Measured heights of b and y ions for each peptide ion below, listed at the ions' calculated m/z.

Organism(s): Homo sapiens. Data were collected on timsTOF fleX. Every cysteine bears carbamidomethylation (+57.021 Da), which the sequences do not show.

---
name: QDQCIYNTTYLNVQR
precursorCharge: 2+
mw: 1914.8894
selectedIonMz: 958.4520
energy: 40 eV
data:
- [303.178, 93, "y2"]
- [372.151, 495, "b3"]
- [402.246, 980, "y3"]
- [516.289, 990, "y4"]
- [532.182, 439, "b4"]
- [629.373, 999, "y5"]
- [645.266, 523, "b5"]
- [792.436, 504, "y6"]
- [808.329, 710, "b6"]
- [893.484, 523, "y7"]
- [922.372, 532, "b7"]
- [994.532, 765, "y8"]
- [1023.420, 710, "b8"]
- [1108.575, 551, "y9"]
- [1271.638, 411, "y10"]
- [1287.531, 364, "b10"]
- [1384.722, 121, "y11"]

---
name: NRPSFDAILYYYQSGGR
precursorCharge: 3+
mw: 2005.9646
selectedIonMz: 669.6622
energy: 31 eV
data:
- [289.162, 318, "y3"]
- [334.162, 691, "y6 2+"]
- [376.194, 227, "y4"]
- [451.230, 474, "b8 2+"]
- [497.225, 575, "y8 2+"]
- [504.252, 474, "y5"]
- [507.772, 666, "b9 2+"]
- [553.767, 444, "y9 2+"]
- [589.304, 490, "b10 2+"]
- [667.316, 484, "y6"]
- [670.835, 298, "b11 2+"]
- [717.331, 399, "b6"]
- [752.367, 479, "b12 2+"]
- [788.369, 999, "b7"]
- [830.379, 131, "y7"]
- [901.453, 464, "b8"]
- [993.442, 490, "y8"]
- [1014.537, 515, "b9"]
- [1106.526, 202, "y9"]
- [1177.600, 192, "b10"]
- [1340.663, 166, "b11"]

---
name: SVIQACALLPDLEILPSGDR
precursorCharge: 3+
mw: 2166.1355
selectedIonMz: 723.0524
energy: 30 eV
data:
- [428.250, 581, "b4"]
- [434.199, 218, "y4"]
- [443.735, 826, "y8 2+"]
- [499.287, 200, "b5"]
- [500.277, 818, "y9 2+"]
- [531.252, 999, "y5"]
- [606.317, 963, "y11 2+"]
- [644.336, 890, "y6"]
- [659.318, 536, "b6"]
- [662.859, 736, "y12 2+"]
- [730.355, 327, "b7"]
- [754.920, 599, "y14 2+"]
- [757.420, 690, "y7"]
- [843.439, 981, "b8"]
- [870.453, 826, "y16 2+"]
- [886.463, 636, "y8"]
- [956.523, 409, "b9"]
- [999.547, 100, "y9"]
- [1053.576, 572, "b10"]
- [1114.574, 599, "y10"]
- [1211.627, 527, "y11"]
- [1410.730, 372, "b13"]

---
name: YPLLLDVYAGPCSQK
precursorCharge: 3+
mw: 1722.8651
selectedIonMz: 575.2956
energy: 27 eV
data:
- [338.658, 828, "y6 2+"]
- [522.234, 572, "y4"]
- [600.376, 734, "b5"]
- [619.287, 931, "y5"]
- [619.298, 487, "y11 2+"]
- [676.308, 999, "y6"]
- [715.403, 914, "b6"]
- [747.345, 751, "y7"]
- [814.471, 700, "b7"]
- [910.409, 914, "y8"]
- [977.534, 529, "b8"]
- [1009.477, 307, "y9"]
- [1048.571, 529, "b9"]
- [1105.593, 222, "b10"]

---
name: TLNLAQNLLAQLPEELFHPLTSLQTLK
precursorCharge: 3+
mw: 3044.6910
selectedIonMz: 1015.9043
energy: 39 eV
data:
- [329.182, 221, "b3"]
- [442.266, 540, "b4"]
- [489.303, 270, "y4"]
- [513.303, 418, "b5"]
- [569.335, 520, "y10 2+"]
- [602.387, 172, "y5"]
- [641.362, 348, "b6"]
- [689.419, 295, "y6"]
- [699.411, 270, "y12 2+"]
- [755.405, 356, "b7"]
- [868.489, 450, "b8"]
- [876.980, 553, "y15 2+"]
- [933.522, 659, "y16 2+"]
- [981.573, 369, "b9"]
- [997.552, 557, "y17 2+"]
- [1000.604, 246, "y9"]
- [1023.555, 131, "b18 2+"]
- [1033.070, 999, "y18 2+"]
- [1052.610, 262, "b10"]
- [1089.612, 815, "y19 2+"]
- [1146.154, 364, "y20 2+"]
- [1179.147, 233, "b21 2+"]
- [1180.668, 307, "b11"]
- [1203.176, 626, "y21 2+"]
- [1267.205, 373, "y22 2+"]
- [1293.753, 180, "b12"]
- [1302.723, 287, "y23 2+"]
- [1359.266, 233, "y24 2+"]
- [1416.287, 41, "y25 2+"]
- [1450.300, 188, "b26 2+"]

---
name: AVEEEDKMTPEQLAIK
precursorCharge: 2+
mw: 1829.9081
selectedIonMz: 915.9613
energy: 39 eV
data:
- [331.234, 583, "y3"]
- [558.241, 402, "b5"]
- [798.472, 375, "y7"]
- [801.362, 282, "b7"]
- [899.520, 999, "y8"]
- [1033.451, 463, "b9"]
- [1158.655, 389, "y10"]

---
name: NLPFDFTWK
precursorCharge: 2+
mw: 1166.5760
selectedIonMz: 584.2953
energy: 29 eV
data:
- [228.134, 455, "b2"]
- [333.192, 391, "y2"]
- [581.308, 262, "y4"]
- [587.282, 702, "b5"]
- [696.335, 786, "y5"]
- [843.404, 514, "y6"]
- [940.456, 999, "y7"]

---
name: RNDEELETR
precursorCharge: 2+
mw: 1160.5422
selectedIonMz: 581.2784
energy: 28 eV
data:
- [276.167, 194, "y2"]
- [386.178, 34, "b3"]
- [405.209, 107, "y3"]
- [515.221, 180, "b4"]
- [518.293, 118, "y4"]
- [644.263, 264, "b5"]
- [647.336, 107, "y5"]
- [757.348, 356, "b6"]
- [776.378, 285, "y6"]
- [886.390, 999, "b7"]
- [891.405, 183, "y7"]
- [987.438, 246, "b8"]
- [1005.448, 285, "y8"]

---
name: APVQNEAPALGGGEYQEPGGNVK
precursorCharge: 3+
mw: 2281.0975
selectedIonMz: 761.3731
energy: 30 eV
data:
- [360.224, 245, "y3"]
- [474.267, 999, "y5"]
- [496.246, 138, "y9 2+"]
- [560.767, 283, "y10 2+"]
- [571.320, 132, "y6"]
- [589.278, 185, "y11 2+"]
- [639.310, 126, "b6"]
- [646.299, 225, "y13 2+"]
- [702.841, 94, "y14 2+"]
- [710.347, 160, "b7"]
- [878.437, 512, "b9"]
- [991.521, 816, "b10"]
- [1057.511, 115, "y21 2+"]
- [1105.564, 38, "b12"]
- [1120.527, 94, "y10"]
- [1162.585, 143, "b13"]
- [1177.548, 157, "y11"]
- [1291.591, 44, "y13"]
- [1291.628, 138, "b14"]

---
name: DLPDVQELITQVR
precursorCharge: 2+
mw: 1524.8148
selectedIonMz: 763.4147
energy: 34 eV
data:
- [274.187, 636, "y2"]
- [402.246, 572, "y3"]
- [441.198, 554, "b4"]
- [503.294, 999, "y4"]
- [540.266, 836, "b5"]
- [616.378, 563, "y5"]
- [668.325, 699, "b6"]
- [729.462, 772, "y6"]
- [797.368, 490, "b7"]
- [858.504, 309, "y7"]
- [910.452, 436, "b8"]
- [986.563, 926, "y8"]
- [1023.536, 572, "b9"]
- [1085.631, 390, "y9"]
- [1200.658, 336, "y10"]
- [1252.642, 127, "b11"]
- [1297.711, 445, "y11"]

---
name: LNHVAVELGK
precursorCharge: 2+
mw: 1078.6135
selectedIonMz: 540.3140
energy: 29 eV
data:
- [204.134, 674, "y2"]
- [317.218, 274, "y3"]
- [365.193, 662, "b3"]
- [446.261, 480, "y4"]
- [464.262, 188, "b4"]
- [535.299, 308, "b5"]
- [545.329, 263, "y5"]
- [616.366, 999, "y6"]
- [634.367, 725, "b6"]
- [715.435, 948, "y7"]
- [763.410, 468, "b7"]
- [852.494, 571, "y8"]
- [876.494, 143, "b8"]
- [933.515, 268, "b9"]
- [966.537, 137, "y9"]